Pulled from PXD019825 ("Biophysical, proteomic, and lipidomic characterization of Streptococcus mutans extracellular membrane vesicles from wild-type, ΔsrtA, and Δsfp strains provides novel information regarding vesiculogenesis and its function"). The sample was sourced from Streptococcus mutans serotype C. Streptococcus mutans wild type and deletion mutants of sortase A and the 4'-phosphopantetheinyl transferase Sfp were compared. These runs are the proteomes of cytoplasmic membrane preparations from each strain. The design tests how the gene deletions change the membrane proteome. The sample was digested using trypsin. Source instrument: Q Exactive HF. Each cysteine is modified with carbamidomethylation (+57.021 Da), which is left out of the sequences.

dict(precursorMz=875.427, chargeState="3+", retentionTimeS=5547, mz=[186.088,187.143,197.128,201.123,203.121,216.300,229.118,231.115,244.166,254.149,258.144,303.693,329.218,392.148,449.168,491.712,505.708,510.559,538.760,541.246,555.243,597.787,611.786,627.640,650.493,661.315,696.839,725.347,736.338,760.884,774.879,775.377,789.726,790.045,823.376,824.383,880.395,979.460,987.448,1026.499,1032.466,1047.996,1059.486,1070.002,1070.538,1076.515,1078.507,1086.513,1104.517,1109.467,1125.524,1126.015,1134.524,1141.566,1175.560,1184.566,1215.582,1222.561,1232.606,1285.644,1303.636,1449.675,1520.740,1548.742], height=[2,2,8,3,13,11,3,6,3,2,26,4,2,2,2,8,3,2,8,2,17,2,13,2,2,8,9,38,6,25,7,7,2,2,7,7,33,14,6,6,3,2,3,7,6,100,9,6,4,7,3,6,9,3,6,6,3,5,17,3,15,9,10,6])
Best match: SGLVESGDNIVIVAGVPVGSGGTNTMR with a calcium ion in place of two protons (+37.947 Da) (unlocalised)
Conf.: 90%
Protein: Pyruvate kinase (pyk, A0AAX1K3G1); Protein positions: 469-495; Observed mass: 2623.259 Da
Assignments: int VP = 197.128 | int VE-CO = 201.123 | int VE = 229.118 | int GVP = 254.149 | b3 = 258.144 | y11^2+ = 538.760 | y6-H2O = 661.315 | y7 = 736.338 | y8 = 823.376 | y8 isotope = 824.383 | y9 = 880.395 | y10 = 979.460 | y21^2+ = 1026.499 | y11-NH3 = 1059.486 | y22^2+ = 1070.002 | y11 = 1076.515 | b11 = 1109.467 | y23-H2O^2+ = 1125.524 | y23-NH3^2+ = 1126.015 | y23^2+ = 1134.524 | y12 = 1175.560 | y13-NH3 = 1215.582 | b12 = 1222.561 | y13 = 1232.606 | y14-H2O = 1285.644 | y14 = 1303.636 | b15 = 1449.675 | b16 = 1548.742